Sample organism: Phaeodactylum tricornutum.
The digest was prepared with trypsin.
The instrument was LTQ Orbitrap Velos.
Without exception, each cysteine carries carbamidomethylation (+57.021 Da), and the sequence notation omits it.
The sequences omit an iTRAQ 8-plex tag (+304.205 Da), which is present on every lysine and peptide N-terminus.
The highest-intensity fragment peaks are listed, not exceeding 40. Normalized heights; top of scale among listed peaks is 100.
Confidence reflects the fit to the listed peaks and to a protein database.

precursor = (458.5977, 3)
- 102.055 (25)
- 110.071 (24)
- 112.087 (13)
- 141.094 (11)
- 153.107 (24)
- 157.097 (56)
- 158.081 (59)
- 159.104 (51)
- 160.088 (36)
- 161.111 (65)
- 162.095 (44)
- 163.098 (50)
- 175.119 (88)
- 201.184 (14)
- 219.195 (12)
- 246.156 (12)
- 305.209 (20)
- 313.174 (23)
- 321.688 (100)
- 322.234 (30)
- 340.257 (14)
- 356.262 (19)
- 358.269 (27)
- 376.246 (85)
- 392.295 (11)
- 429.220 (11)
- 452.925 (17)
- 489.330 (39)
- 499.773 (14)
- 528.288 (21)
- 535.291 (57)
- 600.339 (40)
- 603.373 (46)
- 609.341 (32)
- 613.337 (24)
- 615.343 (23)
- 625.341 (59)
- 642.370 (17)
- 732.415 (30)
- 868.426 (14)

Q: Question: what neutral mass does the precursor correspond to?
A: 1372.771 Da, from (m/z − 1.00728) × 3.

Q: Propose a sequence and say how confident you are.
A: ALNEPVRDR, 0.99

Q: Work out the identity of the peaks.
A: 102.055 -> immonium E | 112.087 -> immonium R-NH3 | 175.119 -> y1 | 313.174 -> y5-NH3^2 | 321.688 -> y5^2 | 376.246 -> b1 | 429.220 -> y3-NH3 | 452.925 -> prec-NH3^3 | 489.330 -> b2 | 499.773 -> y8^2 | 528.288 -> y4-NH3 | 600.339 -> b8^2 | 603.373 -> b3 | 625.341 -> y5-NH3 | 642.370 -> y5 | 732.415 -> b4 | 868.426 -> y7-NH3

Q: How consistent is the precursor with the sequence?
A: Against the calculated m/z of 458.5983, the error is -1.2 ppm.

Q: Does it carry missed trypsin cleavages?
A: Yes: after R7 (1 in all).